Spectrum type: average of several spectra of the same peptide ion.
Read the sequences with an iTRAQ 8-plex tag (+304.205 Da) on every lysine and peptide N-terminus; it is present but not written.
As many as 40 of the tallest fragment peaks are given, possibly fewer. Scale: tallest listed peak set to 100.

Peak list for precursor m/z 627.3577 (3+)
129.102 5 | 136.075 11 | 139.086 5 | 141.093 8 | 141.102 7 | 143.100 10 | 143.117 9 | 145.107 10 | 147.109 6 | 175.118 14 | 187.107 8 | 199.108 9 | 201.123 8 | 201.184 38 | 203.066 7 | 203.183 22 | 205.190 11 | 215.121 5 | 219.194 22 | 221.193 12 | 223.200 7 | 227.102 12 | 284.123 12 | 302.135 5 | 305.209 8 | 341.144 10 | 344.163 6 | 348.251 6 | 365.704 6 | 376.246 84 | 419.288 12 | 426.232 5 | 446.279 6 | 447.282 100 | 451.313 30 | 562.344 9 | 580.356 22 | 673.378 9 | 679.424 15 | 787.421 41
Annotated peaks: {"199.108": "internal PE-CO", "201.123": "internal IS", "203.066": "internal SD", "227.102": "internal PE", "284.123": "internal PEG", "302.135": "internal SDV", "305.209": "intact tag", "341.144": "internal PEGG", "348.251": "a1", "376.246": "b1", "419.288": "a2", "447.282": "b2", "451.313": "y1", "562.344": "y2-H2O", "580.356": "y2", "673.378": "b4", "679.424": "y3", "787.421": "b6"}
Top hit: AAPEGGISDVVEK
Estimated confidence: firm, 99%
Monoisotopic mass: 1879.0512 Da
Bonds covered: 7 of 12
Protein: Calvin cycle protein CP12-2, chloroplastic (CP12-2, Q9LZP9)
Location: 54-66

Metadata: Source organism: Arabidopsis thaliana. MS2 fragmentation method: HCD.